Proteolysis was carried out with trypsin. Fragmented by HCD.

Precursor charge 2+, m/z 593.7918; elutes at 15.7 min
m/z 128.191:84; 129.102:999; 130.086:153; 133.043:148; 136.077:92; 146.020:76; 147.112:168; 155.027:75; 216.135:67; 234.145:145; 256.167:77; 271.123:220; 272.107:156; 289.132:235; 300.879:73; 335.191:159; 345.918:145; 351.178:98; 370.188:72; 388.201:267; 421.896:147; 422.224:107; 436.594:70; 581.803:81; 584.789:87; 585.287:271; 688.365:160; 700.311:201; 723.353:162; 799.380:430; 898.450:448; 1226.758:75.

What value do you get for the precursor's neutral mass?
Mass (neutral) 1185.569 Da, computed as (m/z − 1.00728) × 2.

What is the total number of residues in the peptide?
It has 10 residues.

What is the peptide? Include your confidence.
C(cam)KVVDYSTSK
Match confidence: 99%

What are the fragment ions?
147.11 y1, 234.15 y2, 335.19 y3, 422.22 y4, 585.29 y5, 700.31 y6, 799.38 y7, 898.45 y8, 289.13 b2, 388.20 b3, 129.10 y1-H2O, 130.09 y1-NH3, 216.14 y2-H2O, 271.12 b2-H2O, 272.11 b2-NH3, 370.19 b3-H2O, 133.04 a1, 584.79 prec-H2O++, 136.08 imm(Y)

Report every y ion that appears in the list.
y1, y2, y3, y4, y5, y6, y7 and y8.